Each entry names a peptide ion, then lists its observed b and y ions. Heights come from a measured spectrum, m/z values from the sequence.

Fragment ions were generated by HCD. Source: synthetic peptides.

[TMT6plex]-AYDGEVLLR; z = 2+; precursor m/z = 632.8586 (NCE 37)
175.119|799 y1
288.203|70 y2
301.207|220 b1
401.287|50 y3
464.271|80 b2
500.355|250 y4
579.298|529 b3
636.319|150 b4
686.420|929 y6
765.362|999 b5
801.446|120 y7
864.430|679 b6
964.510|230 y8
977.514|380 b7
1090.598|260 b8

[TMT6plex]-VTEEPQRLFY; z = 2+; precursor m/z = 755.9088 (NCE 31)
182.081|30 y1
329.150|90 y2
329.239|320 b1
430.286|100 b2
535.296|420 b7++
559.329|270 b3
591.838|160 b8++
598.335|40 y4
665.372|350 b9++
688.371|999 b4
726.393|50 y5
785.424|40 b5
823.446|739 y6
913.483|110 b6
952.489|240 y7
1081.531|100 y8
1182.579|539 y9

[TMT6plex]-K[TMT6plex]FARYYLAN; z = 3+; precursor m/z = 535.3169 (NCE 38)
133.061|999 y1
204.098|211 y2
294.218|384 b1++
367.752|192 b2++
403.270|211 b3++
481.321|269 b4++
562.853|173 b5++
587.428|96 b1
644.384|768 b6++
700.926|538 b7++
736.445|96 b8++
1017.515|96 y8

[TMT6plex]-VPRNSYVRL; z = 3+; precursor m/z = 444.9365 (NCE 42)
132.102|60 y1
288.203|70 y2
291.700|150 b3++
329.239|999 b1
348.721|70 b4++
387.271|170 y3
392.237|270 b5++
426.291|10 b2
473.769|210 b6++
502.785|110 y8++
523.303|110 b7++
550.335|90 y4
582.393|10 b3
637.367|90 y5
751.410|100 y6
946.531|20 b6

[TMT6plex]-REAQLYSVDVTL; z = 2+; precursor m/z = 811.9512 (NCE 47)
132.102|387 y1
233.150|653 y2
386.271|408 b1
495.782|877 b6++
515.314|204 b2
539.298|591 b7++
586.351|632 b3
588.832|61 b8++
646.346|469 b9++
714.410|999 b4
827.494|469 b5
990.557|184 b6
1077.589|143 b7
1176.657|41 b8
1291.684|285 b9

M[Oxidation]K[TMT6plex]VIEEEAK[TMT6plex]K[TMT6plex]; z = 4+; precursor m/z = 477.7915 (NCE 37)
253.154|30 b2++
302.688|120 b3++
359.230|40 b4++
367.270|90 y2++
376.276|210 y1
402.789|270 y3++
467.310|340 y4++
505.301|170 b2
531.832|699 y5++
596.353|999 y6++
604.369|100 b3
652.895|400 y7++
702.429|20 y8++

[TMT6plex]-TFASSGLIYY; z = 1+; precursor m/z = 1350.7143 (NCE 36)
331.218|340 b1
345.145|20 y2
478.286|380 b2
549.323|390 b3
636.355|310 b4
723.387|260 b5
780.409|999 b6
893.493|529 b7
1006.577|110 b8
1169.640|20 b9

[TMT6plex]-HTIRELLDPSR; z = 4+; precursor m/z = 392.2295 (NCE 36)
175.119|310 y1
180.106|190 y3++
184.118|70 b1++
234.642|20 b2++
246.492|30 b4+++
262.151|320 y2
289.506|160 b5+++
327.201|20 b6+++
359.204|999 y3
367.229|120 b1
369.235|220 b4++
433.756|699 b5++
468.277|60 b2
474.231|70 y4
490.298|400 b6++
546.840|70 b7++
581.361|40 b3
604.353|80 b8++
866.505|20 b5
979.589|20 b6

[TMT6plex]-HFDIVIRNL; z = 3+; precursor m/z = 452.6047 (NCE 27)
184.118|30 b1++
257.652|30 b2++
307.703|40 y5++
315.166|999 b3++
367.229|300 b1
371.708|200 b4++
402.246|130 y3
421.242|30 b5++
514.298|30 b2
515.330|519 y4
555.835|10 b7++
612.856|30 b8++
614.398|450 y5
629.324|370 b3
727.482|130 y6
742.409|120 b4
841.477|10 b5
842.509|70 y7

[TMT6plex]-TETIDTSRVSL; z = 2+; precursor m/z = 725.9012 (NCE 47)
132.102|210 y1
219.134|300 y2
318.202|40 y3
331.218|500 b1
460.260|749 b2
474.303|80 y4
561.308|999 b3
662.383|430 y6
674.392|200 b4
777.410|60 y7
789.419|539 b5
890.467|80 b6
977.499|100 b7
991.542|30 y9
1120.584|20 y10

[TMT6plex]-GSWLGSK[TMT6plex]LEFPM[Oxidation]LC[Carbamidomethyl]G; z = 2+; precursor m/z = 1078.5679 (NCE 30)
236.070|80 y2
287.192|50 b1
349.154|50 y3
374.224|90 b2
560.303|120 b3
587.853|90 b7++
593.242|490 y5
644.395|100 b8++
673.387|170 b4
708.916|579 b9++
730.409|70 b5
740.311|110 y6
782.450|999 b10++
817.441|40 b6
830.977|180 b11++
904.495|490 b12++
961.036|450 b13++
1041.052|230 b14++
1174.698|110 b7
1287.782|120 b8
1416.825|400 b9
1483.749|50 y11
1563.894|420 b10

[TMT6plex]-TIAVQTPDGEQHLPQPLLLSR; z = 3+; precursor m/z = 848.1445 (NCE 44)
175.119|190 y1
262.151|60 y2
301.205|20 y5++
331.218|390 b1
375.235|60 y3
444.302|490 b2
488.319|60 y4
515.339|999 b3
601.403|10 y5
614.407|599 b4
698.456|200 y6
742.466|480 b5
826.515|60 y7
843.514|230 b6
923.567|559 y8
1036.651|90 y9
1055.593|30 b8
1112.615|20 b9
1173.710|40 y10
1241.657|40 b10
1369.716|20 b11
1487.833|10 y13

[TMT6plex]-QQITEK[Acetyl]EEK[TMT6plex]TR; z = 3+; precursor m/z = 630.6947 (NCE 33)
175.119|420 y1
276.167|70 y2
317.216|380 y3++
358.229|320 b1
381.737|500 y4++
486.287|300 b2
500.287|50 b6++
531.311|999 y6++
595.833|80 y7++
599.371|370 b3
633.424|70 y3
646.356|220 y8++
700.419|200 b4
702.898|150 y9++
766.928|440 y10++
807.959|200 b9++
829.462|380 b5
858.483|270 b10++
891.510|60 y5
1128.610|100 b7
1257.652|60 b8